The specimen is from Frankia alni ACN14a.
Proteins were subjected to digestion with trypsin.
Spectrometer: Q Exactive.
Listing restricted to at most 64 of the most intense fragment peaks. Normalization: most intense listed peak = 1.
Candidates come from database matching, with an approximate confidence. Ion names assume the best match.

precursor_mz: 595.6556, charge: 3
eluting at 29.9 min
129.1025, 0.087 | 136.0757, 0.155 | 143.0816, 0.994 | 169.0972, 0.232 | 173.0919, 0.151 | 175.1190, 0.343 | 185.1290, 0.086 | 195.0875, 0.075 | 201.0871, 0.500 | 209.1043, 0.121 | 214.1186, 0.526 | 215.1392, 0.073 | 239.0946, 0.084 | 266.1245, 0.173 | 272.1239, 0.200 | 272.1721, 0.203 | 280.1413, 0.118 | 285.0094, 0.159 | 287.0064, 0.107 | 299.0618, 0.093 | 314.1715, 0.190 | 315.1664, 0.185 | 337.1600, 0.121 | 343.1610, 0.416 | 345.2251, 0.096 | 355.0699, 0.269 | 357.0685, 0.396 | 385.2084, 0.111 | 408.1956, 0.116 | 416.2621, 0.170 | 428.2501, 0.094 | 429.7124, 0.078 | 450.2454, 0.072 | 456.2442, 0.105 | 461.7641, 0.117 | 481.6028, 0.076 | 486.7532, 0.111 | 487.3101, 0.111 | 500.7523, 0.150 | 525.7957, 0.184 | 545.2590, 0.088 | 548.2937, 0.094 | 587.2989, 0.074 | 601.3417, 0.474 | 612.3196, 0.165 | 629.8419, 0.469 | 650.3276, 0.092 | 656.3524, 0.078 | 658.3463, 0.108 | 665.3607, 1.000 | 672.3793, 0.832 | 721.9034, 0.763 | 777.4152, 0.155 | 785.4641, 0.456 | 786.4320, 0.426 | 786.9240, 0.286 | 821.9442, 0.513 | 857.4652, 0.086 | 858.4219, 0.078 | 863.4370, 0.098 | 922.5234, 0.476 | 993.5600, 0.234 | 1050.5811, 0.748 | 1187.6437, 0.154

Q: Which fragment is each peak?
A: 175.1190 -> y1 +R; 345.2251 -> y3 +GL; 416.2621 -> y4 +A; 601.3417 -> y6 +NA; 672.3793 -> y7 +A; 785.4641 -> y8 +L; 922.5234 -> y9 +H; 461.7641 -> y9²⁺; 993.5600 -> y10 +A; 1050.5811 -> y11 +G; 525.7957 -> y11²⁺; 1187.6437 -> y12 +H; 629.8419 -> y13²⁺ +A; 665.3607 -> y14²⁺ +A; 721.9034 -> y15²⁺ +I; 786.4320 -> y16²⁺ +E; 821.9442 -> y17²⁺ +A; 857.4652 -> y18²⁺ +A; 143.0816 -> b2 +AA; 214.1186 -> b3 +A; 343.1610 -> b4 +E; 456.2442 -> b5 +I; 863.4370 -> b10; 500.7523 -> b11²⁺ +H; 777.4152 -> y16-H2O²⁺; 548.2937 -> b12-H2O²⁺; 315.1664 -> a4; 428.2501 -> a5; 173.0919 -> internal-AE-CO; 185.1290 -> internal-IA; 195.0875 -> internal-HG; 201.0871 -> internal-AE; 209.1043 -> internal-AH; 266.1245 -> internal-AHG; 272.1239 -> internal-AAE; 280.1413 -> internal-AAH; 314.1715 -> internal-AEI; 337.1600 -> internal-AAHG; 385.2084 -> internal-AAEI

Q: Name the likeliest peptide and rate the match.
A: AAAEIAAHGAHLANAAGLR
P(correct): 99%

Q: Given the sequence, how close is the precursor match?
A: Error +0.5 ppm vs. calculated m/z 595.6553.